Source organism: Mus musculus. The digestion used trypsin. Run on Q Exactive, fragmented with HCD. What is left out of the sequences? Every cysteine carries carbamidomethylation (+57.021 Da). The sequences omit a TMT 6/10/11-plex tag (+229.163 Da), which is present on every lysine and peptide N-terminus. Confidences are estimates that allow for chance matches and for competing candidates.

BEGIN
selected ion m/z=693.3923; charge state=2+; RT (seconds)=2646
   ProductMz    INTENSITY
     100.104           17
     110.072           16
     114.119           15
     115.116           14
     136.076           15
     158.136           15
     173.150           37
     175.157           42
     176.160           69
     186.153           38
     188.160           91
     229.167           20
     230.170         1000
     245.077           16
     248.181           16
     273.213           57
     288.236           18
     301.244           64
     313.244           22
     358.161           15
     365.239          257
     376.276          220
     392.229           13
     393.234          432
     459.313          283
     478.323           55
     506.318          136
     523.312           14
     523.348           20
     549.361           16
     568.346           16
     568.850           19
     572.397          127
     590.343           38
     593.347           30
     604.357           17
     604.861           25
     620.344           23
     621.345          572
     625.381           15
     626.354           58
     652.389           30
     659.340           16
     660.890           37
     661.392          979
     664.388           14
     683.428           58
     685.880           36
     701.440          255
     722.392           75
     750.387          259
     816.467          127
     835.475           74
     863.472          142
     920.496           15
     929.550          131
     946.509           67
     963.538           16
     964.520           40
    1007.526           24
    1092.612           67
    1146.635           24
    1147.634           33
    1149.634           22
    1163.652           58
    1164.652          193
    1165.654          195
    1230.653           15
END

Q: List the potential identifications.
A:
1. YLDELM[+15.9949]K | 99%

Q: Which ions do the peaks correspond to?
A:
m/z 136.076: Y immonium
m/z 230.170: tag ion
m/z 358.161: int LDE
m/z 365.239: a1
m/z 376.276: y1
m/z 393.234: b1
m/z 459.313: y2-CH4SO
m/z 478.323: a2
m/z 506.318: b2
m/z 523.312: y2
m/z 572.397: y3-CH4SO
m/z 593.347: a3
m/z 621.345: b3
m/z 661.392: precursor-CH4SO^2
m/z 701.440: y4-CH4SO
m/z 722.392: a4
m/z 750.387: b4
m/z 816.467: y5-CH4SO
m/z 835.475: a5
m/z 863.472: b5
m/z 929.550: y6-CH4SO
m/z 946.509: b6-CH4SO

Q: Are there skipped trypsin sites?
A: Count: 0.